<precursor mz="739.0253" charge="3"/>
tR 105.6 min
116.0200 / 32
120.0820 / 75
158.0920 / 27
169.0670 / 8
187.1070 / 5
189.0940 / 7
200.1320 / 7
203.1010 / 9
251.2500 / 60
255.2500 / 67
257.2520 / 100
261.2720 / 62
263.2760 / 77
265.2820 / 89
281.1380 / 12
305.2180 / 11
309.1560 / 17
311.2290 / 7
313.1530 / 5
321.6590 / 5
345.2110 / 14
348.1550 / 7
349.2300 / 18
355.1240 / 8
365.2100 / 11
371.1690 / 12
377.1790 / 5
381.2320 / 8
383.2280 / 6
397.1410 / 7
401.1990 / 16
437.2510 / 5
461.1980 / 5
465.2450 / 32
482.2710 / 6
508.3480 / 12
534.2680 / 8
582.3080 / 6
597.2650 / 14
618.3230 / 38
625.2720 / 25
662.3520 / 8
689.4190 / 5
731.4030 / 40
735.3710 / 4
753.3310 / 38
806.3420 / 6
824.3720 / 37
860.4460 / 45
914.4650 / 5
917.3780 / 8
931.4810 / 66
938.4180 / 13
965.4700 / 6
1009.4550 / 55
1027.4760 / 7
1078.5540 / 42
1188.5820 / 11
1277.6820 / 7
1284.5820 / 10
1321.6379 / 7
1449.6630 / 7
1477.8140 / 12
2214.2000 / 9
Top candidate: [TMTpro]-C[Carbamidomethyl]C[Carbamidomethyl]QANAQFAEISENLR
ID confidence: 0.99
Chemical formula: C85[13C]7H148N26[15N]2O31S2
Calculated mass: 2214.0482 Da
Share of listed intensity explained: 41%
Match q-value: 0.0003
Precursor neutral mass: 2214.054 Da
Annotated peaks:
imm(F): 120.0820
y(1)-NH3: 158.0920
int(FAE): 348.1550
a(1): 437.2510
b(1): 465.2450
y(5): 618.3230
b(2): 625.2720
y(6): 731.4030
b(3): 753.3310
b(4): 824.3720
y(7): 860.4460
y(8)-NH3: 914.4650
y(8): 931.4810
b(5): 938.4180
b(6): 1009.4550
y(9): 1078.5540
y(10)-H2O: 1188.5820
b(8): 1284.5820

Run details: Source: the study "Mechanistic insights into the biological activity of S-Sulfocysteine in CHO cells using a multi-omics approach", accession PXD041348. The sample is from Cricetulus griseus. Sample conditions: run type: fraction series; strain: CHO-K1 GS; material: cells; extract: tryptic peptides, high pH reversed-phase fraction; fraction: fraction 2. Proteolysis: trypsin. MS used: timsTOF Pro.